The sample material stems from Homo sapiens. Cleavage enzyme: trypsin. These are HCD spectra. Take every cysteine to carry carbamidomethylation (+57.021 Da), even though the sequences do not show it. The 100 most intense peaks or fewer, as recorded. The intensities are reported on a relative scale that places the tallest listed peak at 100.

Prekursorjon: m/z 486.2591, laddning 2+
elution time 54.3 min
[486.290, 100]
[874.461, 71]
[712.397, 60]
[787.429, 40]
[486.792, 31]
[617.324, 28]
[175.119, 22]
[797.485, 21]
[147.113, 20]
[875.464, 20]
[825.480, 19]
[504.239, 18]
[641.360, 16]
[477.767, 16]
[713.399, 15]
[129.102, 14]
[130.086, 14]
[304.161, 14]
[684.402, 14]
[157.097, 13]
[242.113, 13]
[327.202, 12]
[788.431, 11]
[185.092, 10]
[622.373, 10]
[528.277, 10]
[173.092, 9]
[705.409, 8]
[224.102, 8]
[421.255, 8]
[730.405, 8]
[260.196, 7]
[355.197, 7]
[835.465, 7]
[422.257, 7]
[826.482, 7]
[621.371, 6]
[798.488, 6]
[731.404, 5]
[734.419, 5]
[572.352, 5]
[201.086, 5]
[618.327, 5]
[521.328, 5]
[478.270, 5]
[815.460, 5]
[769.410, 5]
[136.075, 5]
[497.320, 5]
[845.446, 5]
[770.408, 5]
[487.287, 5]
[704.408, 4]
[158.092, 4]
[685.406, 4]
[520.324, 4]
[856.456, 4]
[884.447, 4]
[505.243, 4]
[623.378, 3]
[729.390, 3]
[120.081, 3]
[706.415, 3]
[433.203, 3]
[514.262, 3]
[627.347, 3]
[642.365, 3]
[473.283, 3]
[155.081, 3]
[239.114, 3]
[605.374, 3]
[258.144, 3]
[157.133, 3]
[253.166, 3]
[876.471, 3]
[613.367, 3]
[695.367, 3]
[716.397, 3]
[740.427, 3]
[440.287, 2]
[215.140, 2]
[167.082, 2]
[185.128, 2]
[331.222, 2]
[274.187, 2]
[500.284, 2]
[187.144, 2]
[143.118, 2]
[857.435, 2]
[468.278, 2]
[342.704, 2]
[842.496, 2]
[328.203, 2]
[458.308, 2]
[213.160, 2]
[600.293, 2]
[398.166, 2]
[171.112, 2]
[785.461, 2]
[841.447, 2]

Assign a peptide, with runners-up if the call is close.
PSGLLAQ[Deamidated]ER
Reliability: confident
Runners-up: none in contention

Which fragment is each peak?
175.12 -> y_1, 304.16 -> y_2, 433.20 -> y_3, 504.24 -> y_4, 617.32 -> y_5, 730.41 -> y_6, 787.43 -> y_7, 874.46 -> y_8, 185.09 -> b_2, 242.11 -> b_3, 355.20 -> b_4, 468.28 -> b_5, 158.09 -> y_1-NH3, 600.29 -> y_5-NH3, 712.40 -> y_6-H2O, 856.46 -> y_8-H2O, 857.44 -> y_8-NH3, 167.08 -> b_2-H2O, 224.10 -> b_3-H2O, 157.10 -> a_2, 327.20 -> a_4, 440.29 -> a_5, 143.12 -> int. GL-CO, 157.13 -> int. LA-CO, 171.11 -> int. GL, 173.09 -> int. AQ[Deamidated]-CO, 185.13 -> int. LA, 201.09 -> int. AQ[Deamidated], 258.14 -> int. SGL, 328.20 -> a_4+i, 505.24 -> y_4+i, 618.33 -> y_5+i, 713.40 -> y_6-H2O+i, 731.40 -> y_6+i, 788.43 -> y_7+i, 875.46 -> y_8+i, 876.47 -> y_8+2i